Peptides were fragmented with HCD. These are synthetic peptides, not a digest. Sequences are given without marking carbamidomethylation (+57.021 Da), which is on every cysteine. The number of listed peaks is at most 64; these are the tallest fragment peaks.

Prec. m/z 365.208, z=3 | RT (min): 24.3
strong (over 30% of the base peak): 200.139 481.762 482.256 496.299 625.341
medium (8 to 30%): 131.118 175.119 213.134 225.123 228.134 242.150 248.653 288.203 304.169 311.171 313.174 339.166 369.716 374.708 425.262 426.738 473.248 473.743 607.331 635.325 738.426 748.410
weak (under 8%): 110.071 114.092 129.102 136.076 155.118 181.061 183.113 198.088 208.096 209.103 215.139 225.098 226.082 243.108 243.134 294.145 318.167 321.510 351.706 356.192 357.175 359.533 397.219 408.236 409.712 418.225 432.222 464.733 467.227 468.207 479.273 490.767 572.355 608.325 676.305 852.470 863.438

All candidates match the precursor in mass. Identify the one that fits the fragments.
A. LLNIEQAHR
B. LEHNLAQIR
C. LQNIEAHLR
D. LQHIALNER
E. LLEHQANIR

Option C. How many b and y ions match? 2 for A, 6 for B, 15 for C, 5 for D and 4 for E.

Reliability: 0.99
Fragment annotation: 110.071 -> imm(H); 175.119 -> y1; 200.139 -> internal NI-CO; 209.103 -> internal AH; 213.134 -> y3 2+; 215.139 -> internal IE-CO; 225.123 -> b2-NH3; 228.134 -> internal NI; 242.150 -> b2; 243.108 -> internal QN; 243.134 -> internal IE; 248.653 -> y4 2+; 288.203 -> y2; 304.169 -> y5-H2O 2+; 313.174 -> y5 2+; 339.166 -> b3-NH3; 356.192 -> b3; 357.175 -> internal NIE; 359.533 -> precursor-NH3 3+; 369.716 -> y6 2+; 408.236 -> y3-NH3; 418.225 -> y7-NH3 2+; 425.262 -> y3; 426.738 -> y7 2+; 479.273 -> y4-NH3; 481.762 -> y8-H2O 2+; 482.256 -> y8-NH3 2+; 490.767 -> y8 2+; 496.299 -> y4; 607.331 -> y5-H2O; 625.341 -> y5; 738.426 -> y6; 852.470 -> y7